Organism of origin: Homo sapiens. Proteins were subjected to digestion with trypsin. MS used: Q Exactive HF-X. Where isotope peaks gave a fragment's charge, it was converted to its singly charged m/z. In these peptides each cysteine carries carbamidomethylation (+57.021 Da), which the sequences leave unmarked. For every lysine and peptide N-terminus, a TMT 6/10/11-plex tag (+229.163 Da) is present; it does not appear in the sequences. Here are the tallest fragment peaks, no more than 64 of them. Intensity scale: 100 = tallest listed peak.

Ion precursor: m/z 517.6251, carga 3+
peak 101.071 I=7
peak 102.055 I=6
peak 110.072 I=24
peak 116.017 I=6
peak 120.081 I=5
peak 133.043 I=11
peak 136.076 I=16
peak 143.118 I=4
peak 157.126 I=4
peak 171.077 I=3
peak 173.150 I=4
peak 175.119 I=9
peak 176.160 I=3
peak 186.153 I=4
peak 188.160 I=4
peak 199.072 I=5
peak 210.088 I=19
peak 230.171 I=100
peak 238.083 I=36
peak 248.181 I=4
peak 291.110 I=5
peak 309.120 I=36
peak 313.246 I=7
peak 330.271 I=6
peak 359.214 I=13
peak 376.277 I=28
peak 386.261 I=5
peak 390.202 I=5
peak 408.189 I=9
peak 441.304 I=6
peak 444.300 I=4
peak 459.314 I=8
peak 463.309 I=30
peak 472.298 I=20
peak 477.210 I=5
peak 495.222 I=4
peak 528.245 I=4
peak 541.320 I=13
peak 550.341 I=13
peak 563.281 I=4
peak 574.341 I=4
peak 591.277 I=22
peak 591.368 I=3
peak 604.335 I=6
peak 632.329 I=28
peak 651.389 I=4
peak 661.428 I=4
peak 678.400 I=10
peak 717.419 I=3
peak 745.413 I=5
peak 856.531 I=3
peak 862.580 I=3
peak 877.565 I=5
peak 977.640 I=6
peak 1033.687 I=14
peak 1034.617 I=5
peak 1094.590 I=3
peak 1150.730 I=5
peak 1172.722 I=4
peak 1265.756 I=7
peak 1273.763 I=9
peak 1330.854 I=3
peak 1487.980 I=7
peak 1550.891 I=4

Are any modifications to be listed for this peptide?
No, nothing to report.

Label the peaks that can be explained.
y(1) = 376.277; y(2) = 463.309; y(3) = 591.368; y(4) = 678.400; b(1) = 359.214; b(2) = 472.298; b(3) = 632.329; b(4) = 745.413; y(3)-NH3 = 574.341; a(2) = 444.300; a(3) = 604.335; a(4) = 717.419; Imm-Q = 101.071; Imm-E = 102.055; Imm-C(cam) = 133.043; cleaved tag = 230.171

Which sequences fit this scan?
EICLQSQSK, very high, 99%

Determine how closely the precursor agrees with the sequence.
Referenced to the computed m/z of 517.6253, the error is -0.3 ppm.

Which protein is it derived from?
Anillin (ANLN, Q9NQW6), residues 351 to 359.

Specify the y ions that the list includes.
y1, y2, y3 and y4.

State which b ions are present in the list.
b1, b2, b3 and b4.